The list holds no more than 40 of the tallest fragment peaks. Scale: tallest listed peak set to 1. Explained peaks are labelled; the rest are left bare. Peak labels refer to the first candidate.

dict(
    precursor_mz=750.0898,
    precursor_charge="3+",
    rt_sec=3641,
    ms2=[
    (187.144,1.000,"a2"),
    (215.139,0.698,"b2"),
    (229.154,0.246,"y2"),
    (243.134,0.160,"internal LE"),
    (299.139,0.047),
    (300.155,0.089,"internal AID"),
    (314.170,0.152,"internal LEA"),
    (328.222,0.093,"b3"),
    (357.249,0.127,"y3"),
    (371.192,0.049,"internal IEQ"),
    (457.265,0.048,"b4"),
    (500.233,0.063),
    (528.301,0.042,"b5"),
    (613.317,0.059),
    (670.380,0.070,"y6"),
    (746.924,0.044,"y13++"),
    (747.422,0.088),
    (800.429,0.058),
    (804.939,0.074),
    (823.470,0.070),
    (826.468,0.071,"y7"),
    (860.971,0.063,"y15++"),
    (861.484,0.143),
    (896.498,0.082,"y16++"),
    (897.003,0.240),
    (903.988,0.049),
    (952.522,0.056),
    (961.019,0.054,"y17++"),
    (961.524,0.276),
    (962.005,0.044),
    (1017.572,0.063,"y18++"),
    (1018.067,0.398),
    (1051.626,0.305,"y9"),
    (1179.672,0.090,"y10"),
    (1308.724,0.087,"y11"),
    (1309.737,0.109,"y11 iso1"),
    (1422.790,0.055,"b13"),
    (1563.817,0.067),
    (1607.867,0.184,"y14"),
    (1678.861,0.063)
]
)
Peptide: TLLEAIDAIEQPKRPTDKPL
Conf.: confident
Alternatives: n/a
Elemental formula: C100H170N26O32 | Bonds covered: 13 of 19 | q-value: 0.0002 | Precursor neutral mass: 2247.248 Da | Cleavage: one end was not made by the enzyme

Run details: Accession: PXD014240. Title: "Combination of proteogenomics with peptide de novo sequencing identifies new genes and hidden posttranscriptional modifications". The analysed material came from Sordaria macrospora. Recorded for this sample: strain: R19027 (wild type); genotype: wild type; genome: PRJNA391581; material: mycelium; time: 7 days; medium: BMM liquid medium; method: trypsin digestion, pH 8. The digest was prepared with trypsin.